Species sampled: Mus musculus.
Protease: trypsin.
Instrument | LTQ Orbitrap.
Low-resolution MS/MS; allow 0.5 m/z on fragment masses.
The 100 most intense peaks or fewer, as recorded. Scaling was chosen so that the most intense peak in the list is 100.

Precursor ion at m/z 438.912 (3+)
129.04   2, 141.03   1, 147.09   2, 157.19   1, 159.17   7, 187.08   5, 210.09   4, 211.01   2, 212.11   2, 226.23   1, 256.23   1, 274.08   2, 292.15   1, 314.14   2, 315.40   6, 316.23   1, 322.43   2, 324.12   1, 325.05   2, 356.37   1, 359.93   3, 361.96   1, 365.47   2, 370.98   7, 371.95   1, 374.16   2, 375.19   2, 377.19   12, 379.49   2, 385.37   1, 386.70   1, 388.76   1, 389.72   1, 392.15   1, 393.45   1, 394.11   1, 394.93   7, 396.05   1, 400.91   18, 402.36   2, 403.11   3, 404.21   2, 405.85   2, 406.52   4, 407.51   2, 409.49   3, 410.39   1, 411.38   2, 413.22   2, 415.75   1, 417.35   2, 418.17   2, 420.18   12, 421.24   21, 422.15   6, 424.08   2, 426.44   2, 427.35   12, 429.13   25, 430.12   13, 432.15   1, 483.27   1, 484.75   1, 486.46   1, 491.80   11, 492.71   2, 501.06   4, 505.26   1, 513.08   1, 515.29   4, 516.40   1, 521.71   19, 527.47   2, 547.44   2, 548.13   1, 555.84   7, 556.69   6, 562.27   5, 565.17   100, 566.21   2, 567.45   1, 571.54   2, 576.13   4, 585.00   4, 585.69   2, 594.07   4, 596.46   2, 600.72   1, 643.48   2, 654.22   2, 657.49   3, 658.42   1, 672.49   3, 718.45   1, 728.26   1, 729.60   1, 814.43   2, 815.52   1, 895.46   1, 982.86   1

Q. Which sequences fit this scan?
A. DASGNKVKAEPAK (99%)

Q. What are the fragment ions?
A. 159.17: a2, 187.08: b2, 315.40: y3, 377.19: y11^3+, 400.91: b8^2+ or y12^3+, 491.80: b10-H2O^2+, 501.06: b10^2+, 515.29: y5, 516.40: y5 isotope, 521.71: y10^2+, 565.17: y11^2+, 585.00: b12^2+, 672.49: b7

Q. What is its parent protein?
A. Phosphoglycerate kinase 1 (Pgk1, P09411), residues 134 to 146.

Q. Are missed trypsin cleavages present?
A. The number of missed sites is 2: after K6 and K8.

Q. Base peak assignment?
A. The identity of the m/z 565.17 peak is y11^2+: the last 11 residues (SGNKVKAEPAK), charge 2+.